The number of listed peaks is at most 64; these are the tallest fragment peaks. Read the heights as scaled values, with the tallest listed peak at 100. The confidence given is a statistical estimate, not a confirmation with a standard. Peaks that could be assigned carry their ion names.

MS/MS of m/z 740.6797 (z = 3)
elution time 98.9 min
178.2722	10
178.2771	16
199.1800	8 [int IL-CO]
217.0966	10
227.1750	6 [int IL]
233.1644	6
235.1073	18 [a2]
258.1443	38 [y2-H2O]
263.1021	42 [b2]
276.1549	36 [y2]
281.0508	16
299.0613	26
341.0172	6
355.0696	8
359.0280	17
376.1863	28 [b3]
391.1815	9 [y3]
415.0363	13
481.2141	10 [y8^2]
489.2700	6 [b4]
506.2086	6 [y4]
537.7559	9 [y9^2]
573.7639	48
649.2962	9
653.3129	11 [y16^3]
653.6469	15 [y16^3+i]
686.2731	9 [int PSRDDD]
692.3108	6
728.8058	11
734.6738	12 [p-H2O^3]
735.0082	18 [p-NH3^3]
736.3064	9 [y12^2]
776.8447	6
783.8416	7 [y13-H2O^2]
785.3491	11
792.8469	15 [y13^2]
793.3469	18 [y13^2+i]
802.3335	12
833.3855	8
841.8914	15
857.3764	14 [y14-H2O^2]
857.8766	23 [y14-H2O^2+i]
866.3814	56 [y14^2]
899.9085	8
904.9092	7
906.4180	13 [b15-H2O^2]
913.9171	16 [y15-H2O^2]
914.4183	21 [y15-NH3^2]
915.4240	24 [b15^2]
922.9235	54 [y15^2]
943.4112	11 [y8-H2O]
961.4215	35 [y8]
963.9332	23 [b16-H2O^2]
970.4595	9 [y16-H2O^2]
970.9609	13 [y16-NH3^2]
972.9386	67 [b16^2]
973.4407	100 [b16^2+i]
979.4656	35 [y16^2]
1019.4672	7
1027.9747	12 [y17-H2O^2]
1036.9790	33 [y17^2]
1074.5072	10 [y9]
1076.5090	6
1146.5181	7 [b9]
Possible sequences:
1. FDILFLMLDIPSRDDDEK, carrying a calcium ion in place of two protons (+37.947 Da) at an undetermined site, probable, 90%
Protein: DNA replication licensing factor MCM7 (MCM7, P38132)
Species: Saccharomyces cerevisiae

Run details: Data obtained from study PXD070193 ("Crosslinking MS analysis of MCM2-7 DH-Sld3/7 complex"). Sample origin: Saccharomyces cerevisiae. Crosslinking mass spectrometry was used to check the 3D organisation of the phosphorylated MCM2-7 double hexamer bound to Sld3-Sld7, especially the flexible Sld3/7 regions, in support of cryo-EM models. A single BS3-crosslinked preparation was digested and fractionated by size exclusion chromatography, and each fraction was analysed by LC-MS/MS, with some fractions injected twice. Sample conditions: run type: fraction series; material: purified MCM2-7 double hexamer-Sld3/Sld7 protein complex; treatment: BS3 crosslinking; dose: 5 mM BS3; extract: tryptic peptides, size exclusion enriched crosslinked peptides; fraction: SEC fraction 8. Proteins were subjected to digestion with trypsin. Spectra from Orbitrap Fusion Lumos.